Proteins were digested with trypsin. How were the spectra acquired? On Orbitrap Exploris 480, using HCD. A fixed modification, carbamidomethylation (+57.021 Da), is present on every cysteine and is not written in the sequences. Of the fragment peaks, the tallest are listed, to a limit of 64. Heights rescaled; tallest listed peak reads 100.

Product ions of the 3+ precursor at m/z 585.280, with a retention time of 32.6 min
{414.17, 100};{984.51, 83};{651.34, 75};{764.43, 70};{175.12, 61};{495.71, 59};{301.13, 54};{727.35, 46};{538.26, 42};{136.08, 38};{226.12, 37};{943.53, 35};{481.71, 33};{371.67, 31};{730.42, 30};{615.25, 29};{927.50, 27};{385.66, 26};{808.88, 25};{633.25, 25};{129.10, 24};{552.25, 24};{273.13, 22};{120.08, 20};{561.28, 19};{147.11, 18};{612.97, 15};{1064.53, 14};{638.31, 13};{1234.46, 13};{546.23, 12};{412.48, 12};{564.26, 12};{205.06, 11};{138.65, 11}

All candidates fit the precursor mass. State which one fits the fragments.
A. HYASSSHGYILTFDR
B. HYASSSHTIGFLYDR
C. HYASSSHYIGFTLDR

A, i.e. HYASSSHGYILTFDR.

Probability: 0.99
Fragment matches: {"120.08": "imm(F)", "136.08": "imm(Y)", "175.12": "y1", "273.13": "a2", "301.13": "b2", "385.66": "b7(2+)", "414.17": "b8(2+)", "495.71": "b9(2+)", "538.26": "y4", "546.23": "b5", "552.25": "b10(2+)", "561.28": "y9(2+)", "615.25": "b6-H2O", "633.25": "b6", "651.34": "y5", "727.35": "y13(2+)", "764.43": "y6", "808.88": "y14(2+)", "927.50": "y7", "984.51": "y8"}